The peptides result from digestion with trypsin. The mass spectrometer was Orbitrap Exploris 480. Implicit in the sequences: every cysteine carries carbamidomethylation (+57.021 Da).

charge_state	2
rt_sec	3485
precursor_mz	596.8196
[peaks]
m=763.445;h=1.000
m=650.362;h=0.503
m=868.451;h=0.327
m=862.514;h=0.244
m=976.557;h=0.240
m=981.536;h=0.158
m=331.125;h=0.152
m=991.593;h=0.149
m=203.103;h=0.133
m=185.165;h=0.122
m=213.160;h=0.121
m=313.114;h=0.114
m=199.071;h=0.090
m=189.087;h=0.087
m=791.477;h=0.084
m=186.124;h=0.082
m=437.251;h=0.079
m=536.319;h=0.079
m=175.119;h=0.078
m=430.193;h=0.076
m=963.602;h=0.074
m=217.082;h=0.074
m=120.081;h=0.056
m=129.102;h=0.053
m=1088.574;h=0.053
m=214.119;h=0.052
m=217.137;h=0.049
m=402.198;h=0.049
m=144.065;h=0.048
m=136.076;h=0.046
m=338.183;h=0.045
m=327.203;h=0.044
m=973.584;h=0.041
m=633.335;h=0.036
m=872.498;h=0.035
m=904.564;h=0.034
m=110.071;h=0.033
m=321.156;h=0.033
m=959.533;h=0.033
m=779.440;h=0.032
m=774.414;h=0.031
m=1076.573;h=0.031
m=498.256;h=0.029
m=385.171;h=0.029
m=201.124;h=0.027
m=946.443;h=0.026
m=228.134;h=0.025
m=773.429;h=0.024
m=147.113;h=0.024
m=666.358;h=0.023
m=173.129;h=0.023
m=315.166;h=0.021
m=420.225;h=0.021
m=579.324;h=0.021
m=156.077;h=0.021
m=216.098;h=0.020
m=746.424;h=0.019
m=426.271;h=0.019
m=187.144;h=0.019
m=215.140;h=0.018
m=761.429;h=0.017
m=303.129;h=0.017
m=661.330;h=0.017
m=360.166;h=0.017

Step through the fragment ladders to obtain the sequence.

Precursor record: m/z 596.8196 | charge 2+ | neutral mass 1191.625 Da.

With water plus a proton (19.018) as the starting point, the y ladder from the C-terminus reads:
y1 175.119: +156.101 = R
y2 338.183: +163.064 = Y
y3 437.251: +99.068 = V
y4 536.319: +99.068 = V
y5 650.362: +114.043 = N
y6 763.445: +113.083 = L/I
y7 862.514: +99.069 = V
y8 976.557: +114.043 = N
Beyond the last y ion, up to the whole peptide (MH+): 216.07 = tentatively D + T, or E + S, order unknown

Reading from the N-terminal end, the b series starts at a proton (1.007):
b2 217.082: +216.075 = tentatively D + T, or E + S, order unknown
b3 331.125: +114.043 = N
b4 430.193: +99.068 = V

That gives <216.075>NVLNVVYR; these steps do not settle the rest. L stands for leucine or isoleucine, which have the same mass.

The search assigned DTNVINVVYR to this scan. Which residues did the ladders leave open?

216.075 = DT (calculated 216.075)
Total: 1191.625 Da calculated, 1191.625 Da from the precursor.

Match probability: 99%
Peak annotations:
175.119: y1 +R
338.183: y2 +Y
437.251: y3 +V
536.319: y4 +V
650.362: y5 +N
763.445: y6 +I
862.514: y7 +V
976.557: y8 +N
217.082: b2 +DT
331.125: b3 +N
430.193: b4 +V
321.156: y2-NH3
420.225: y3-NH3
633.335: y5-NH3
746.424: y6-NH3
959.533: y8-NH3
199.071: b2-H2O
313.114: b3-H2O
189.087: a2
303.129: a3
402.198: a4
185.165: int(VI-CO)
186.124: int(NV-CO)
213.160: int(VI)
214.119: int(NV)
216.098: int(TN)
228.134: int(IN)
315.166: int(TNV)
327.203: int(NVI)
426.271: int(VINV)
136.076: immonium Y